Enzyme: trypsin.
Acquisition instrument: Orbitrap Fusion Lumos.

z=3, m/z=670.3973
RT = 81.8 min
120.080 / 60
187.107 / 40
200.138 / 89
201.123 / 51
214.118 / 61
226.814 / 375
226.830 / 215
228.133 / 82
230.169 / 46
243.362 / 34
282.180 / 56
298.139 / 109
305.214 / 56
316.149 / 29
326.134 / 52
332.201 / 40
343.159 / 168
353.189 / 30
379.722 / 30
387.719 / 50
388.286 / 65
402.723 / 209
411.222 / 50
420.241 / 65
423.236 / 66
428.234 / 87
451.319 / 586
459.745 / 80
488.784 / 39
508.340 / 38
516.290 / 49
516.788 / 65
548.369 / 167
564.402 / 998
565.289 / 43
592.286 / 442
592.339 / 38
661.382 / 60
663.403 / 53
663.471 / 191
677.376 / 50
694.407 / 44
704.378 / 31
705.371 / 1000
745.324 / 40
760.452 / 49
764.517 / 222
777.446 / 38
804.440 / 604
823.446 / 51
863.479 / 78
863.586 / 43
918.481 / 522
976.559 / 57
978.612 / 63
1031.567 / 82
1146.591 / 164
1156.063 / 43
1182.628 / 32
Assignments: 705.371: b4, 564.402: y2, 804.440: b5, 451.319: y1, 918.481: b6, 592.286: b3, 764.517: y4, 663.471: y3, 343.159: NID internal, 1146.591: b8, 298.139: DVT-H2O internal, 200.138: NI-CO internal, 1031.567: b7, 228.133: NI internal, 420.241: b1, 978.612: y6, 214.118: VN internal, 305.214: tag ion, 201.123: VT internal, 677.376: a4, 863.586: y5, 316.149: DVT internal
Best candidate: (tmtpro)-DGDIVNIDVTVIK(tmtpro) (secure, 99%)
Modified residues: a TMTpro tag on the N-terminus and a TMTpro tag on K13
Precursor error: -0.0 ppm
Bonds covered: 11 of 12
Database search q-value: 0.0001
Measured neutral mass: 2008.170 Da
Order not shown by the fragments: G2-D3
Further peaks fit a co-eluting peptide: (tmtpro)-ASEISALIVEEGGK(tmtpro), charge 3, m/z 671.06; its peaks: 508.340: y2, 694.407: y4, 823.446: y5, 863.479: b6, 976.559: b7